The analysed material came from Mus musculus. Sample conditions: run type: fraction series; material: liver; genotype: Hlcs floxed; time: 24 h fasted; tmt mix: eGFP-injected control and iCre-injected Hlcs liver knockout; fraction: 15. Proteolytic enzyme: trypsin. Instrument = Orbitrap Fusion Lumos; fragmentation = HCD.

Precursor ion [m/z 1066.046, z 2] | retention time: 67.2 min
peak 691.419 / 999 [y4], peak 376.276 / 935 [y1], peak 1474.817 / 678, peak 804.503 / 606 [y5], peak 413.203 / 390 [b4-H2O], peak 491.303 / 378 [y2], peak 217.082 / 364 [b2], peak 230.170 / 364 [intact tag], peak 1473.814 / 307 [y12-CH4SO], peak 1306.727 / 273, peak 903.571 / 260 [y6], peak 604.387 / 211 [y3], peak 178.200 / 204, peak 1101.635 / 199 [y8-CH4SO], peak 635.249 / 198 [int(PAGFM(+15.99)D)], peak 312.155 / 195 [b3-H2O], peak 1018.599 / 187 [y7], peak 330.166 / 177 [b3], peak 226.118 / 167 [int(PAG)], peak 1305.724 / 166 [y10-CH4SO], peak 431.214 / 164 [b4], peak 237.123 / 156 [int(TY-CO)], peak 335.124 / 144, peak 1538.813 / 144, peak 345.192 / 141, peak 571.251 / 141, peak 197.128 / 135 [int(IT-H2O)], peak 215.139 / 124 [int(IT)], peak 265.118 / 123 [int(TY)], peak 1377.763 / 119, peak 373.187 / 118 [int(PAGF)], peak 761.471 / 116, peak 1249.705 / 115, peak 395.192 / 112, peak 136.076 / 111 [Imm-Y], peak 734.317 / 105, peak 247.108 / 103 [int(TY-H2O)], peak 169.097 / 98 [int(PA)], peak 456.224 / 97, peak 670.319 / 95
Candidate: TDITYPAGFM(+15.99)DVISIDK(+229.16) (high)
Elemental formula: C93[13C]4H152N19[15N]O31S | Share of listed intensity explained: 74% | Bonds covered: 10 of 16 | From protein: Small ribosomal subunit protein eS4 (Rps4x, P62702) | Organism: Mus musculus